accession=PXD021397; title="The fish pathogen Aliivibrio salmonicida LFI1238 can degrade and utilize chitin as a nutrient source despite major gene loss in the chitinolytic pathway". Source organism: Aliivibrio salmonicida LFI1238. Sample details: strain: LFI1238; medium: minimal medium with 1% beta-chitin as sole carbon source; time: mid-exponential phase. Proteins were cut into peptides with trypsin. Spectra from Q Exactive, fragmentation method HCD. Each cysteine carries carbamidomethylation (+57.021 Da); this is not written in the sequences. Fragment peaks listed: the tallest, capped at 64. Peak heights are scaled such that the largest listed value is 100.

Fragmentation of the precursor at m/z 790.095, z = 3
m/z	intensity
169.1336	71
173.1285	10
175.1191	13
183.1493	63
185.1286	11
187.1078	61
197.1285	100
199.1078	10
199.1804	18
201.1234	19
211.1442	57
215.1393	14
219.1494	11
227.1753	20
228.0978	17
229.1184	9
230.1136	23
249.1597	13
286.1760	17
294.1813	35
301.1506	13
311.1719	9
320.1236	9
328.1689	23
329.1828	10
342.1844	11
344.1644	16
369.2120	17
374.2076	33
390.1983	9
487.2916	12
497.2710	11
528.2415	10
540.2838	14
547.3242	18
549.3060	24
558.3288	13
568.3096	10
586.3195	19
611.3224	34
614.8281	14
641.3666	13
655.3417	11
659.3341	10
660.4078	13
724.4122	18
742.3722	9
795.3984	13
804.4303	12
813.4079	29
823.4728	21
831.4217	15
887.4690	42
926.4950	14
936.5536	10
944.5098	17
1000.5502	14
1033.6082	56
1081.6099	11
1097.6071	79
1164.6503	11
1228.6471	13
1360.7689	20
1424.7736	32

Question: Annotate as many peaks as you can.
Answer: 294.1813 y2, 197.1285 y3^2, 540.2838 y4, 611.3224 y5, 724.4122 y6, 887.4690 y7, 1000.5502 y8, 1097.6071 y9, 549.3060 y9^2, 1228.6471 y10, 614.8281 y10^2, 1424.7736 y12, 187.1078 b2, 286.1760 b3, 586.3195 b6, 831.4217 b9, 944.5098 b10, 547.3242 y5-CH4SO, 660.4078 y6-CH4SO, 823.4728 y7-CH4SO, 936.5536 y8-CH4SO, 1033.6082 y9-CH4SO, 1164.6503 y10-CH4SO, 1360.7689 y12-CH4SO, 369.2120 b4-H2O, 497.2710 b5-H2O, 568.3096 b6-H2O, 655.3417 b7-H2O, 742.3722 b8-H2O, 813.4079 b9-H2O, 926.4950 b10-H2O, 558.3288 a6, 173.1285 VT-CO internal, 183.1493 IP-CO internal, 185.1286 AI internal, 201.1234 VT internal, 211.1442 IP internal, 230.1136 TQ internal, 301.1506 TQA internal, 311.1719 VTQ-H2O internal, 328.1689 PVM internal, 329.1828 VTQ internal, 342.1844 MPL internal, 374.2076 PLY internal, 487.2916 PLYI internal

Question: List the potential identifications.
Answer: SVVTQASSAIPVMPLYIAM[Oxidation]VFK (prob. 99%)

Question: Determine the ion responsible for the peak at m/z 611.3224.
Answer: Peak at m/z 611.3224, assigned y5: the last 5 residues (AMVFK), charge 1+.

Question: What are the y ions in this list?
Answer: y2, y3, y4, y5, y6, y7, y8, y9, y10 and y12.